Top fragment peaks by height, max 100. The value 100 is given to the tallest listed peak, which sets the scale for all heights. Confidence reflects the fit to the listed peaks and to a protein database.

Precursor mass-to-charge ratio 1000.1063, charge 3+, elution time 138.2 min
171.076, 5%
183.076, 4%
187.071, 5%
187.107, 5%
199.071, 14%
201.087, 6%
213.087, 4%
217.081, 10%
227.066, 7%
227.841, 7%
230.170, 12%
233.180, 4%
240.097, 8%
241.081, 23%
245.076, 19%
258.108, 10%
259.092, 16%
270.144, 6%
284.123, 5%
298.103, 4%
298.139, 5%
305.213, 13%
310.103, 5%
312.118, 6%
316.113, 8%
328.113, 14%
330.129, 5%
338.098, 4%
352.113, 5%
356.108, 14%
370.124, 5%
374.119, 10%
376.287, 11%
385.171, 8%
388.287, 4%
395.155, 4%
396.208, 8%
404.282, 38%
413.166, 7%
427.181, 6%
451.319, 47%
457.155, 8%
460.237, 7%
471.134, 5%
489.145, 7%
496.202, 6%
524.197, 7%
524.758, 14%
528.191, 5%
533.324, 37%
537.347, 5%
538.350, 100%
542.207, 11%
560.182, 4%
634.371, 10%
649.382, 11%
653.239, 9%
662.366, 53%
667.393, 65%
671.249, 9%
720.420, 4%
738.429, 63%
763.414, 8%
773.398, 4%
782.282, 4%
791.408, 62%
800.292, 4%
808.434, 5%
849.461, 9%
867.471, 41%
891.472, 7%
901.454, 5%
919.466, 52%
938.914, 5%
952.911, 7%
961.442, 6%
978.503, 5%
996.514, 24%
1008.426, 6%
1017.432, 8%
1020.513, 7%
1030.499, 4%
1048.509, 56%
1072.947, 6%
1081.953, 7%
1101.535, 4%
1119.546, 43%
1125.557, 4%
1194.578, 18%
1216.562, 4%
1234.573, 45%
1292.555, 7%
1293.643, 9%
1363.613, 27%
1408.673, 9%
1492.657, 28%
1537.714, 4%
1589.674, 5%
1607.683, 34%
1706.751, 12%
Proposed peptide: [+304.2071]-VEEEQEADEEDVS[+79.9663]EEEAESK[+304.2071]
ID confidence: 99%
PTMs: a TMTpro tag on the N-terminus, phosphorylation on S13 and a TMTpro tag on K20 | Calculated mass: 2997.2997 Da | Matched intensity: 81% | Bond coverage: 19 of 19 | Protein match: Thioredoxin-related transmembrane protein 1 (TMX1, Q9H3N1)
Fragment matches:
- y1, 451.319
- y2, 538.350
- y3, 667.393
- y4, 738.429
- y5, 867.471
- y6, 996.514
- y7, 1125.557
- y8, 1292.555
- b1, 404.282
- b2, 533.324
- b3, 662.366
- b4, 791.408
- b5, 919.466
- b6, 1048.509
- b7, 1119.546
- b8, 1234.573
- b9, 1363.613
- b10, 1492.657
- b11, 1607.683
- b12, 1706.751
- y3-H2O, 649.382
- y4-H2O, 720.420
- y5-H2O, 849.461
- y6-H2O, 978.503
- y8-H3PO4, 1194.578
- y9-H3PO4, 1293.643
- y10-H3PO4, 1408.673
- y11-H3PO4, 1537.714
- b4-H2O, 773.398
- b5-H2O, 901.454
- b6-H2O, 1030.499
- b7-H2O, 1101.535
- b8-H2O, 1216.562
- b11-H2O, 1589.674
- a1, 376.287
- a3, 634.371
- a4, 763.414
- a5, 891.472
- a6, 1020.513
- int(EA-H2O), 183.076
- int(AD), 187.071
- int(ES-H2O), 199.071
- int(EA), 201.087
- int(ES), 217.081
- int(DE-H2O), 227.066
- int(EQ-H2O), 240.097
- int(EE-H2O), 241.081
- int(DE), 245.076
- int(EQ), 258.108
- int(EE), 259.092
- int(EAD-H2O), 298.103
- int(EEA-H2O), 312.118
- int(EAD), 316.113
- int(EEA), 330.129
- int(DEE-H2O), 356.108
- int(DEE), 374.119
- int(DEED), 489.145
- cleaved tag, 305.213

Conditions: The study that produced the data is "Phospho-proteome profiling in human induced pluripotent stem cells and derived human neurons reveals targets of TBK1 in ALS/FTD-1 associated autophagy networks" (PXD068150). Species of origin: Homo sapiens. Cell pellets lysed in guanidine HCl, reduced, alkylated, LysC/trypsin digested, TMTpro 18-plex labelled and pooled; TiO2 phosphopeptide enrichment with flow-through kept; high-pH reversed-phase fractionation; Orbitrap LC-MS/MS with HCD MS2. Sample details: method: TMTpro 18-plex, Orbitrap HCD MS2. The proteins underwent trypsin digestion. How were the ions fragmented? By HCD.